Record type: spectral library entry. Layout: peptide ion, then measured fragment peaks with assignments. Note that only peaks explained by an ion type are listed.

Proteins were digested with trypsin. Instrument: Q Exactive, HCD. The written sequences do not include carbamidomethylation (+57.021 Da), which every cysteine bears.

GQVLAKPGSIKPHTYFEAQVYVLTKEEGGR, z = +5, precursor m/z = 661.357
x=230.1495; intensity=11; ion=internal TK
x=235.1189; intensity=15; ion=internal PH
x=235.1438; intensity=26; ion=internal VY-CO
x=237.1232; intensity=10; ion=internal TY-CO
x=242.1129; intensity=9; ion=internal PGS
x=259.0923; intensity=14; ion=internal EE
x=263.1389; intensity=24; ion=internal VY
x=265.1179; intensity=14; ion=internal TY
x=268.1289; intensity=9; ion=b3-NH3
x=277.1182; intensity=9; ion=internal FE
x=284.1966; intensity=12; ion=internal VLA
x=285.1554; intensity=47; ion=b3
x=289.1616; intensity=27; ion=y3
x=313.2228; intensity=9; ion=internal LAK
x=355.1972; intensity=14; ion=internal PGSI
x=388.6984; intensity=21; ion=y7^2+
x=418.2040; intensity=28; ion=y4
x=445.2401; intensity=33; ion=y8^2+
x=483.2921; intensity=21; ion=internal PGSIK
x=494.7747; intensity=32; ion=y9^2+
x=547.2469; intensity=58; ion=y5
x=576.3060; intensity=58; ion=y10^2+
x=625.8406; intensity=26; ion=y11^2+
x=675.3468; intensity=62; ion=y6
x=681.3574; intensity=11; ion=y12-NH3^2+
x=689.8679; intensity=9; ion=y12^2+
x=690.3693; intensity=11; ion=y12^2+ M+1
x=725.3889; intensity=19; ion=y13^2+
x=725.8895; intensity=21; ion=y13^2+ M+1
x=776.3882; intensity=100; ion=y7
x=789.9048; intensity=12; ion=y14^2+
x=790.4069; intensity=20; ion=y14^2+ M+1
x=863.4435; intensity=19; ion=y15^2+
x=871.4619; intensity=11; ion=y8-H2O
x=872.4399; intensity=17; ion=y8-NH3
x=889.4730; intensity=90; ion=y8
x=902.8011; intensity=78; ion=y24^3+
x=936.4548; intensity=18; ion=y16-NH3^2+
x=988.5416; intensity=50; ion=y9
x=995.4956; intensity=10; ion=y17^2+
x=1112.5540; intensity=20; ion=y19^2+
x=1151.6056; intensity=65; ion=y10
x=1250.6729; intensity=19; ion=y11
Confidence: firm, 99%

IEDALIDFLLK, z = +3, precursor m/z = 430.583
x=102.0552; intensity=6; ion=imm. E
x=120.0808; intensity=100; ion=imm. F
x=129.1022; intensity=45; ion=y1-H2O
x=130.0861; intensity=34; ion=y1-NH3
x=147.1125; intensity=74; ion=y1
x=215.1384; intensity=21; ion=a2
x=242.1855; intensity=10; ion=y2-H2O
x=243.1336; intensity=42; ion=b2
x=260.1963; intensity=83; ion=y2
x=260.6782; intensity=6; ion=y4^2+
x=298.1031; intensity=16; ion=internal EDA-H2O
x=300.1547; intensity=29; ion=internal DAL
x=316.1133; intensity=54; ion=internal EDA
x=342.2018; intensity=5; ion=internal LID
x=358.1598; intensity=91; ion=b3
x=373.2802; intensity=33; ion=y3
x=376.1859; intensity=63; ion=internal IDF
x=411.1866; intensity=10; ion=b4-H2O
x=413.2355; intensity=8; ion=internal DALI
x=489.2704; intensity=9; ion=internal LIDF
x=514.2855; intensity=20; ion=a5
x=520.3482; intensity=39; ion=y4
x=542.2820; intensity=16; ion=b5
x=617.3625; intensity=6; ion=y5-H2O
x=635.3748; intensity=70; ion=y5
x=748.4590; intensity=22; ion=y6
Confidence: firm, 99%

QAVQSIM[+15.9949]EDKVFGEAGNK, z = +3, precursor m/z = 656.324
x=143.1178; intensity=10; ion=internal AV-CO
x=147.1127; intensity=38; ion=y1
x=171.1128; intensity=9; ion=internal AV
x=172.1080; intensity=49; ion=a2
x=173.1284; intensity=46; ion=internal SI-CO
x=182.0924; intensity=45; ion=b2-H2O
x=183.0763; intensity=17; ion=b2-NH3
x=198.0872; intensity=14; ion=internal QS-H2O
x=200.1028; intensity=48; ion=b2
x=201.1232; intensity=43; ion=internal SI
x=216.0977; intensity=9; ion=internal QS
x=228.1341; intensity=33; ion=internal VQ
x=244.1290; intensity=23; ion=y2-NH3
x=261.1275; intensity=7; ion=internal IM[+15.9949]
x=261.1555; intensity=29; ion=y2
x=277.0851; intensity=16; ion=internal M[+15.9949]E
x=281.1606; intensity=20; ion=b3-H2O
x=282.1447; intensity=46; ion=b3-NH3
x=297.1549; intensity=8; ion=internal VQS-H2O
x=299.1713; intensity=47; ion=b3
x=315.1656; intensity=7; ion=internal VQS
x=318.1771; intensity=33; ion=y3
x=334.1392; intensity=6; ion=internal FGE
x=348.1582; intensity=6; ion=internal SIM[+15.9949]
x=389.2140; intensity=48; ion=y4
x=392.1120; intensity=11; ion=internal M[+15.9949]ED
x=409.2184; intensity=17; ion=b4-H2O
x=410.2010; intensity=9; ion=b4-NH3
x=475.2590; intensity=9; ion=y9^2+
x=496.2508; intensity=14; ion=b5-H2O
x=518.2600; intensity=6; ion=y5
x=532.7715; intensity=8; ion=y10^2+
x=575.2783; intensity=63; ion=y6
x=609.3358; intensity=15; ion=b6-H2O
x=614.3063; intensity=11; ion=b11-H2O^2+
x=638.8109; intensity=16; ion=y12-CH4SO^2+
x=650.3187; intensity=56; ion=p-H2O^3+
x=670.8105; intensity=31; ion=y12^2+
x=722.3463; intensity=100; ion=y7
x=727.3509; intensity=21; ion=y13^2+
x=738.8700; intensity=28; ion=y14-CH4SO^2+
x=770.8691; intensity=60; ion=y14^2+
x=802.8972; intensity=7; ion=y15-CH4SO^2+
x=803.4023; intensity=12; ion=y8-H2O
x=821.4149; intensity=51; ion=y8
x=825.8925; intensity=15; ion=y15-H2O^2+
x=826.3874; intensity=45; ion=y15-NH3^2+
x=834.8976; intensity=21; ion=y15^2+
x=852.4327; intensity=10; ion=y16-CH4SO^2+
x=884.4322; intensity=21; ion=y16^2+
x=949.5120; intensity=18; ion=y9
x=1000.4406; intensity=15; ion=b9-H2O
x=1064.5404; intensity=14; ion=y10
x=1193.5803; intensity=18; ion=y11
x=1276.6177; intensity=10; ion=y12-CH4SO
x=1340.6185; intensity=9; ion=y12
Confidence: firm, 99%

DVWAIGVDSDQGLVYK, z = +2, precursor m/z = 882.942
x=129.1021; intensity=16; ion=y1-H2O
x=130.0861; intensity=7; ion=y1-NH3
x=136.0755; intensity=16; ion=imm. Y
x=143.1177; intensity=10; ion=internal IG-CO
x=147.1126; intensity=12; ion=y1
x=157.1333; intensity=6; ion=internal AI-CO
x=159.0914; intensity=100; ion=imm. W
x=171.1125; intensity=15; ion=internal IG
x=185.1282; intensity=5; ion=internal AI
x=187.1074; intensity=16; ion=a2
x=215.1023; intensity=14; ion=b2
x=230.1284; intensity=9; ion=internal WA-CO
x=242.1494; intensity=15; ion=internal AIG
x=258.1230; intensity=24; ion=internal WA
x=270.1809; intensity=4; ion=internal IGV
x=272.1235; intensity=5; ion=internal GVD
x=286.1544; intensity=3; ion=internal VW
x=299.1706; intensity=3; ion=internal QGL
x=310.1754; intensity=17; ion=y2
x=401.1810; intensity=57; ion=b3
x=409.2437; intensity=9; ion=y3
x=444.2239; intensity=3; ion=a4
x=472.2182; intensity=57; ion=b4
x=522.3294; intensity=3; ion=y4
x=579.3495; intensity=7; ion=y5
x=585.3029; intensity=3; ion=b5
x=642.3243; intensity=4; ion=b6
x=690.3827; intensity=5; ion=y6-NH3
x=707.4075; intensity=9; ion=y6
x=909.4667; intensity=9; ion=y8
x=1024.4930; intensity=15; ion=y9
x=1123.5630; intensity=8; ion=y10
x=1180.5829; intensity=43; ion=y11
x=1293.6676; intensity=13; ion=y12
x=1294.6794; intensity=13; ion=y12 M+1
x=1364.7025; intensity=6; ion=y13
x=1365.7109; intensity=7; ion=y13 M+1
Confidence: firm, 99%

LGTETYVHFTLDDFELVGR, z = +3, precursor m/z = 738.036
x=158.0922; intensity=9; ion=y1-NH3
x=159.0762; intensity=16; ion=internal GT
x=171.1125; intensity=41; ion=b2
x=175.1187; intensity=28; ion=y1
x=203.1024; intensity=21; ion=internal TE-CO
x=213.0866; intensity=22; ion=internal TE-H2O
x=215.1137; intensity=9; ion=y2-NH3
x=215.1389; intensity=12; ion=internal TL
x=231.0971; intensity=21; ion=internal TE
x=232.1400; intensity=39; ion=y2
x=237.1227; intensity=19; ion=internal TY-CO
x=237.1343; intensity=17; ion=internal VH
x=249.1235; intensity=10; ion=internal FT
x=254.1495; intensity=23; ion=b3-H2O
x=257.1390; intensity=16; ion=internal HF-CO
x=265.1177; intensity=23; ion=internal TY
x=272.1601; intensity=23; ion=b3
x=277.1179; intensity=11; ion=internal FE
x=285.1340; intensity=33; ion=internal HF
x=331.2084; intensity=38; ion=y3
x=332.1439; intensity=9; ion=internal TET
x=383.1915; intensity=13; ion=b4-H2O
x=386.1807; intensity=9; ion=internal HFT
x=400.1975; intensity=13; ion=internal YVH
x=442.2188; intensity=11; ion=b8-H2O^2+
x=444.2920; intensity=66; ion=y4
x=501.2454; intensity=16; ion=internal TYVH
x=573.3349; intensity=50; ion=y5
x=715.8565; intensity=17; ion=y12-H2O^2+
x=720.4026; intensity=71; ion=y6
x=724.8610; intensity=45; ion=y12^2+
x=746.3709; intensity=8; ion=b7-H2O
x=774.4003; intensity=15; ion=y13^2+
x=835.4299; intensity=55; ion=y7
x=855.9277; intensity=10; ion=y14^2+
x=906.4519; intensity=28; ion=y15^2+
x=950.4567; intensity=67; ion=y8
x=961.9654; intensity=12; ion=y16-H2O^2+
x=970.9738; intensity=10; ion=y16^2+
x=1021.4972; intensity=15; ion=y17^2+
x=1041.0017; intensity=17; ion=y18-H2O^2+
x=1050.0062; intensity=36; ion=y18^2+
x=1063.5409; intensity=48; ion=y9
x=1164.5880; intensity=100; ion=y10
x=1311.6559; intensity=85; ion=y11
x=1448.7157; intensity=59; ion=y12
x=1547.7817; intensity=11; ion=y13
x=1548.7826; intensity=15; ion=y13 M+1
Confidence: firm, 99%

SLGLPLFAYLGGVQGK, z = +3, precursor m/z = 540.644
x=120.0808; intensity=52; ion=imm. F
x=129.1021; intensity=17; ion=y1-H2O
x=130.0862; intensity=5; ion=y1-NH3
x=136.0755; intensity=81; ion=imm. Y
x=143.1176; intensity=9; ion=internal LG-CO
x=147.1125; intensity=7; ion=y1
x=171.1126; intensity=5; ion=internal LG
x=173.1282; intensity=87; ion=a2
x=183.1490; intensity=32; ion=internal LP-CO
x=186.0871; intensity=4; ion=internal QG
x=186.1232; intensity=6; ion=y2-H2O
x=201.1230; intensity=31; ion=b2
x=204.1339; intensity=25; ion=y2
x=207.1124; intensity=8; ion=internal AY-CO
x=211.1438; intensity=33; ion=internal LP
x=214.1181; intensity=15; ion=internal GGV
x=219.1124; intensity=5; ion=internal FA
x=228.1340; intensity=8; ion=internal VQ
x=233.1645; intensity=3; ion=internal LF-CO
x=235.1074; intensity=5; ion=internal AY
x=240.1333; intensity=2; ion=b3-H2O
x=249.1591; intensity=10; ion=internal YL-CO
x=258.1443; intensity=35; ion=b3
x=261.1593; intensity=1; ion=internal LF
x=268.1648; intensity=6; ion=internal GLP
x=277.1541; intensity=3; ion=internal YL
x=285.1551; intensity=4; ion=internal GVQ
x=314.1818; intensity=17; ion=y3-H2O
x=315.1658; intensity=25; ion=y3-NH3
x=327.2026; intensity=3; ion=internal LGGV
x=332.1923; intensity=26; ion=y3
x=342.1767; intensity=7; ion=internal GGVQ
x=343.2333; intensity=8; ion=a4
x=353.2182; intensity=3; ion=b4-H2O
x=358.2120; intensity=19; ion=internal PLF
x=371.2285; intensity=6; ion=b4
x=381.2494; intensity=2; ion=internal LGLP
x=382.1755; intensity=4; ion=internal FAY
x=429.2496; intensity=16; ion=internal PLFA
x=431.2600; intensity=8; ion=y4
x=450.2710; intensity=3; ion=b5-H2O
x=468.2820; intensity=6; ion=b5
x=488.2819; intensity=20; ion=y5
x=528.2770; intensity=5; ion=y6-NH3
x=545.3033; intensity=100; ion=y6
x=553.3694; intensity=4; ion=a6
x=563.3521; intensity=3; ion=b6-H2O
x=581.3651; intensity=8; ion=b6
x=592.3126; intensity=5; ion=internal PLFAY
x=658.3873; intensity=35; ion=y7
x=700.4380; intensity=3; ion=a7
x=710.4224; intensity=4; ion=b7-H2O
x=728.4337; intensity=5; ion=b7
x=771.4729; intensity=4; ion=a8
x=781.4586; intensity=4; ion=b8-H2O
x=799.4664; intensity=7; ion=b8
x=821.4498; intensity=25; ion=y8
x=892.4853; intensity=14; ion=y9
x=962.5342; intensity=1; ion=b9
x=1039.5573; intensity=13; ion=y10
x=1152.6373; intensity=3; ion=y11
Confidence: firm, 99%